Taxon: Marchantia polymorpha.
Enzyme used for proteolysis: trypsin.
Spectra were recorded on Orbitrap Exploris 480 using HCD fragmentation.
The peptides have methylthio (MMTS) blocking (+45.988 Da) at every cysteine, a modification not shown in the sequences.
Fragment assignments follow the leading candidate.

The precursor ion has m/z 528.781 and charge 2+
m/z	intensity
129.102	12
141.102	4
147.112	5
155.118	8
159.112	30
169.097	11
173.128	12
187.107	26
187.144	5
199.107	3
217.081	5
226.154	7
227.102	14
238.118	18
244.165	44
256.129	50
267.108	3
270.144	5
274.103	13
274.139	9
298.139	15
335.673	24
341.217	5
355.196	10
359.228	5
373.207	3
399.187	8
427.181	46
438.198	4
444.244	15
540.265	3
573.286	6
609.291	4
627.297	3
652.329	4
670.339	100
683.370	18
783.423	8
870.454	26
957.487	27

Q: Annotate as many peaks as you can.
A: {"147.112": "y1 +K", "244.165": "y2 +P", "373.207": "y3 +E", "444.244": "y4 +A", "573.286": "y5 +E", "670.339": "y6 +P", "335.673": "y6²⁺", "783.423": "y7 +L", "870.454": "y8 +S", "957.487": "y9 +S", "187.107": "b2 +VS", "274.139": "b3 +S", "129.102": "y1-H2O", "226.154": "y2-H2O", "355.196": "y3-H2O", "652.329": "y6-H2O", "169.097": "b2-H2O", "256.129": "b3-H2O", "159.112": "a2", "199.107": "int. PE-CO", "227.102": "int. PE", "298.139": "int. PEA", "427.181": "int. PEAE"}

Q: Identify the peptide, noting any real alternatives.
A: VSSLPEAEPK (99%)

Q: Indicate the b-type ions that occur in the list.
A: b2 and b3.